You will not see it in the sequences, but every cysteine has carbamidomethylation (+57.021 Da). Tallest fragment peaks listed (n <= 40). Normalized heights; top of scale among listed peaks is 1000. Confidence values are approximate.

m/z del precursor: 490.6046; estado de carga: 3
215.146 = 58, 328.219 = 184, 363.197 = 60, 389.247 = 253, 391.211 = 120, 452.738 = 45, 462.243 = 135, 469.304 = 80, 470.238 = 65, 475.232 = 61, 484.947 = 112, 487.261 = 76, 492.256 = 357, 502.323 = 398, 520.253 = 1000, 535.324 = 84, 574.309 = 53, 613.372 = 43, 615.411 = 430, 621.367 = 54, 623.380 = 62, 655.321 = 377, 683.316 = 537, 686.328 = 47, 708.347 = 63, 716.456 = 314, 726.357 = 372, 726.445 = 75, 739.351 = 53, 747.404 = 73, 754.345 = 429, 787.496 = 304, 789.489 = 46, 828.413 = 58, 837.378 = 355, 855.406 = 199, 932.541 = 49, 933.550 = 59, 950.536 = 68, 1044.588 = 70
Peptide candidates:
  RSFEYATILLEK (firm, 99%)
Mods: none; Chemical formula: C68H108N16O20; Bonds covered: 7 of 11; Measured neutral mass: 1468.792 Da
Explained peaks: 520.253 b4, 683.316 b5, 615.411 y5, 754.345 b6, 502.323 y4, 655.321 a5, 726.357 a6, 492.256 a4, 716.456 y6, 787.496 y7, 389.247 y3, 855.406 b7, 391.211 b3, 469.304 int(ILLE), 932.541 y8-H2O

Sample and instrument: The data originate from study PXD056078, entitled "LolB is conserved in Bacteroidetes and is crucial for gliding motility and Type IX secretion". The sample comes from Flavobacterium johnsoniae. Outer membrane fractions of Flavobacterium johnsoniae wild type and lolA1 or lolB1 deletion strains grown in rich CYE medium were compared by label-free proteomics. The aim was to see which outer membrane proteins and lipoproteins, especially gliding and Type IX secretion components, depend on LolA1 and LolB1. Membranes pelleted by ultracentrifugation, inner membrane solubilized with N-lauroylsarcosine; FASP trypsin digestion; nanoElute2 60 min gradient, C18 25 cm column; timsTOF Pro PASEF; PEAKS label-free quantification. The peptides come from proteins digested with trypsin. These spectra were measured on timsTOF Pro.